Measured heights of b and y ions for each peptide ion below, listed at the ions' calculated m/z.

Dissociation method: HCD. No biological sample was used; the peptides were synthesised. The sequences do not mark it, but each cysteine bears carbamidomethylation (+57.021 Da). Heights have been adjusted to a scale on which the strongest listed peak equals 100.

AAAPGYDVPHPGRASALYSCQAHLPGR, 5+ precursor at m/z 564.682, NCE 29
143.081 94 b2
175.119 8 y1
214.119 29 b3
232.140 2 y2
290.172 10 y5(2+)
325.690 4 y6(2+)
329.193 36 y3
389.720 2 y7(2+)
442.277 17 y4
469.735 2 y8(2+)
490.235 2 b10(2+)
513.251 9 y9(2+)
531.256 3 b6
579.336 19 y5
581.962 3 y16(3+)
594.783 8 y10(2+)
614.313 77 y17(3+)
645.323 3 b13(2+)
650.373 7 y6
659.999 18 y18(3+)
692.350 100 y19(3+)
724.357 4 b15(2+)
725.373 22 y20(3+)
763.715 20 y21(3+)
778.432 4 y7
818.069 8 y22(3+)
837.077 25 y23(3+)
869.428 4 y24(3+)
920.965 13 y17(2+)
1038.021 6 y19(2+)

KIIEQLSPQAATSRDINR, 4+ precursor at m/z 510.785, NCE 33
175.119 19 y1
242.186 2 b2
242.660 1 b4(2+)
289.162 1 y2
306.689 3 b5(2+)
337.191 1 y5(2+)
355.270 3 b3
380.707 1 y6(2+)
402.246 8 y3
406.747 8 b7(2+)
410.218 38 y11(3+)
431.230 3 y7(2+)
439.229 2 y12(3+)
455.274 1 b8(2+)
466.749 10 y8(2+)
502.268 44 y9(2+)
517.273 2 y4
566.297 24 y10(2+)
600.318 10 y16(3+)
612.372 16 b5
614.823 100 y11(2+)
638.013 12 y17(3+)
658.339 16 y12(2+)
673.374 1 y5
684.380 2 b13(2+)
714.881 3 y13(2+)
725.456 8 b6
812.488 3 b7

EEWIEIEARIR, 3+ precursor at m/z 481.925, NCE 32
175.119 11 y1
258.174 15 y4(2+)
259.092 5 b2
288.203 2 y2
322.696 5 y5(2+)
379.238 28 y6(2+)
443.759 100 y7(2+)
445.172 1 b3
500.301 89 y8(2+)
515.341 3 y4
593.341 67 y9(2+)
644.384 4 y5
657.862 6 y10(2+)
757.468 2 y6
886.510 4 y7
999.595 1 y8

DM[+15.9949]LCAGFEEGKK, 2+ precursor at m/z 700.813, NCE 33
147.113 27 y1
263.070 100 b2
275.208 5 y2
332.229 17 y3
376.154 20 b3
461.272 15 y4
513.240 7 y9(2+)
536.184 3 b4
569.782 11 y10(2+)
590.314 8 y5
737.383 8 y6
794.404 35 y7
865.441 39 y8
1025.472 44 y9
1138.556 25 y10

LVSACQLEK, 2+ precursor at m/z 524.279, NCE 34
147.113 39 y1
213.160 38 b2
276.155 7 y2
300.192 4 b3
389.239 11 y3
517.298 6 y4
677.329 18 y5
748.366 14 y6
835.398 100 y7
934.466 12 y8

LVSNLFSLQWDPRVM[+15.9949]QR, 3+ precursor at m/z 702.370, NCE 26
175.119 1 y1
213.160 30 b2
300.192 5 b3
401.721 55 y6(2+)
414.235 6 b4
459.235 2 y7(2+)
527.319 9 b5
549.281 1 y4
552.274 5 y8(2+)
616.304 8 y9(2+)
672.846 9 y10(2+)
674.387 2 b6
716.362 37 y11(2+)
761.419 1 b7
789.896 72 y12(2+)
802.435 23 y6
846.438 16 y13(2+)
874.503 1 b8
901.967 1 b15(2+)
903.459 12 y14(2+)
917.462 1 y7
946.975 100 y15(2+)
996.510 6 y16(2+)
1103.542 1 y8
1188.641 1 b10
1303.668 1 b11

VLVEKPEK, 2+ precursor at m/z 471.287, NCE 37
147.113 29 y1
213.160 63 b2
276.155 7 y2
365.211 7 y6(2+)
373.208 100 y3
501.303 21 y4
630.346 24 y5
729.414 46 y6
842.498 12 y7

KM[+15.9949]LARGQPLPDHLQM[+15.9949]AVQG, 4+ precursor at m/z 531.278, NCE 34
195.114 2 b3(2+)
204.098 16 y2
276.138 2 b2
337.864 2 b9(3+)
401.224 17 b7(2+)
449.750 6 b8(2+)
454.243 12 b12(3+)
491.938 11 b13(3+)
506.292 13 b9(2+)
521.239 1 y5
534.624 87 b14(3+)
578.630 7 y16(3+)
583.636 100 b15(3+)
607.315 55 b16(3+)
612.332 7 b11(2+)
640.338 3 b17(3+)
680.861 13 b12(2+)
737.403 12 b13(2+)
801.433 6 b14(2+)
801.440 6 b7
874.950 3 b15(2+)
910.469 4 b16(2+)
1011.577 1 b9

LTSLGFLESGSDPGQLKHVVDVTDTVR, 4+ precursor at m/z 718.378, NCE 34
175.119 14 y1
215.139 30 b2
274.187 2 y2
302.171 4 b3
375.235 19 y3
415.255 2 b4
490.262 6 y4
555.309 21 y15(3+)
570.804 6 y10(2+)
591.310 12 y5
619.345 6 b6
634.852 3 y11(2+)
670.680 3 y19(3+)
690.378 22 y6
691.394 9 y12(2+)
713.694 2 y20(3+)
732.429 2 b7
751.389 2 y21(3+)
755.423 2 y13(2+)
783.934 6 y14(2+)
805.405 21 y7
819.419 5 y23(3+)
832.460 100 y15(2+)
889.973 5 y16(2+)
904.473 24 y8
933.489 5 y17(2+)
934.481 3 b18(2+)
962.000 16 y18(2+)
1003.542 11 y9
1005.516 32 y19(2+)
1005.525 32 b10
1070.037 18 y20(2+)
1126.579 6 y21(2+)
1140.597 22 b22(2+)
1140.601 22 y10
1228.624 4 y23(2+)
1268.696 8 y11
1381.780 2 y12
1663.913 2 y15

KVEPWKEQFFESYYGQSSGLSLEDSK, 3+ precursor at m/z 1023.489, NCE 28
147.113 6 y1
228.171 9 b2
234.145 24 y2
349.172 19 y3
357.213 63 b3
478.214 21 y4
575.783 3 y11(2+)
586.809 4 b9(2+)
591.298 16 y5
640.345 15 b5
660.343 6 b10(2+)
678.330 45 y6
685.825 12 y13(2+)
724.864 14 b11(2+)
767.357 7 y14(2+)
768.380 21 b12(2+)
791.415 9 y7
848.436 38 y8
849.912 32 b13(2+)
897.483 5 b7
931.443 29 b14(2+)
935.468 51 y9
959.954 13 b15(2+)
1022.500 80 y10
1025.542 11 b8
1067.500 5 b17(2+)
1150.559 14 y11
1172.610 10 b9
1196.068 7 b20(2+)
1207.580 100 y12
1319.678 7 b10
1356.627 19 y23(2+)
1370.643 58 y13
1418.161 6 b24(2+)
1421.148 4 y24(2+)
1448.721 9 b11
1533.707 12 y14
1535.753 9 b12
1620.739 12 y15
1698.816 5 b13
1749.781 5 y16

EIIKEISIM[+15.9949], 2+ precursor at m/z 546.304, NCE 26
166.053 100 y1
243.134 12 b2
279.137 19 y2
356.218 2 b3
366.169 17 y3
425.241 4 y7(2+)
479.253 3 y4
481.783 1 y8(2+)
484.313 2 b4
608.296 2 y5
613.356 3 b5
726.440 9 b6
736.391 15 y6
813.472 9 b7
849.475 29 y7
926.556 14 b8
962.559 1 y8

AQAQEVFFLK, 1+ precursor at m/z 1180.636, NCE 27
200.103 8 b2
260.197 5 y2
399.199 9 b4
407.265 22 y3
528.241 26 b5
554.334 100 y4
627.310 53 b6
653.402 44 y5
774.378 60 b7
782.445 27 y6
910.503 13 y7
921.446 72 b8
981.540 25 y8
1034.531 56 b9

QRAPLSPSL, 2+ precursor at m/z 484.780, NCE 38
132.102 17 y1
219.134 30 y2
227.132 4 b4(2+)
283.674 1 b5(2+)
285.167 25 b2
316.187 55 y3
327.190 4 b6(2+)
356.204 30 b3
375.716 2 b7(2+)
403.219 4 y4
453.257 4 b4
566.341 42 b5
653.373 100 b6
750.426 1 b7
837.458 9 b8

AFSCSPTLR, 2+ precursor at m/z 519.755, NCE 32
175.119 11 y1
219.113 28 b2
243.655 2 y4(2+)
287.171 1 y5(2+)
288.203 1 y2
306.145 7 b3
367.187 4 y6(2+)
389.251 5 y3
410.703 3 y7(2+)
484.237 2 y8(2+)
486.303 39 y4
573.336 50 y5
733.366 28 y6
820.398 100 y7
967.467 2 y8